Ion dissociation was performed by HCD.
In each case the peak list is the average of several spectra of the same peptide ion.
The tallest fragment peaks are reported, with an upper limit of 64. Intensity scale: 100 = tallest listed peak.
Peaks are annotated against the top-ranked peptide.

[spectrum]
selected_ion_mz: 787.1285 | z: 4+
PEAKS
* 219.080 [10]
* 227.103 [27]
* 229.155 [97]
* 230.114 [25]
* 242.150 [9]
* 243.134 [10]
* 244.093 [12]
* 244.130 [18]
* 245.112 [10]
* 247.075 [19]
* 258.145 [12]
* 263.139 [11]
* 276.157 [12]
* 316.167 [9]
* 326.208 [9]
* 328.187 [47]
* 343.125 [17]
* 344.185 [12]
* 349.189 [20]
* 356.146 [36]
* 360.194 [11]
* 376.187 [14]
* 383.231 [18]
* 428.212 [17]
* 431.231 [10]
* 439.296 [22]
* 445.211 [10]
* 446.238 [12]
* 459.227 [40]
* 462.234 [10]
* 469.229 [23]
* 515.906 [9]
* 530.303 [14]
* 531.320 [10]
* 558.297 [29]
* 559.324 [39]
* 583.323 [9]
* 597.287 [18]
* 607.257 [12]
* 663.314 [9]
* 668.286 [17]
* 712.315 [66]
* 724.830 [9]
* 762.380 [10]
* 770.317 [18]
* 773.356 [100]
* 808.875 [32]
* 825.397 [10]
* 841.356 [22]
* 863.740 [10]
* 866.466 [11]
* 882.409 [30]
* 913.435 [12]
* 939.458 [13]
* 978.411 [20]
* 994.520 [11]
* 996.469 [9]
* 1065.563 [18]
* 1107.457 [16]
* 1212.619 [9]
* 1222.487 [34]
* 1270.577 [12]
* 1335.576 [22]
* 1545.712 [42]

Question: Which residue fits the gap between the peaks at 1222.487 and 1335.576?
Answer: Here the gap is 113.089, a match for leucine or isoleucine (L/I) with its residue mass of 113.084.

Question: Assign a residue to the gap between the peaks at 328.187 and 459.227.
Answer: The observed gap, 131.040, agrees with the residue mass of methionine (M), 131.040.

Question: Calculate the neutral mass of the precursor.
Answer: 3144.485 Da, where the mass equals 4 times (m/z − 1.00728).

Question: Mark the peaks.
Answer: 219.080 -> internal DM-CO; 227.103 -> internal PE; 242.150 -> internal LQ; 243.134 -> internal EL; 244.093 -> internal QD; 247.075 -> internal DM; 258.145 -> y2-H2O; 276.157 -> y2; 316.167 -> internal FAP; 328.187 -> b3; 356.146 -> internal PEE; 376.187 -> internal DIF; 431.231 -> a4; 445.211 -> internal VDMV; 459.227 -> b4; 469.229 -> internal PEEL; 515.906 -> y13+++; 530.303 -> a5; 558.297 -> b5; 597.287 -> internal PEELQ; 607.257 -> y5; 668.286 -> y11++; 712.315 -> internal PEELQD; 724.830 -> y12++; 770.317 -> y6; 773.356 -> y13++; 808.875 -> y14++; 841.356 -> y7; 882.409 -> y15++; 913.435 -> b8; 978.411 -> y8; 996.469 -> y17++; 1107.457 -> y9; 1222.487 -> y10; 1335.576 -> y11; 1545.712 -> y13

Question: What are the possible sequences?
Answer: LVDMVPEELQDIFAPLIDEHAYSDEEK, almost certain

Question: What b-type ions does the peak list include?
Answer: b3, b4, b5 and b8.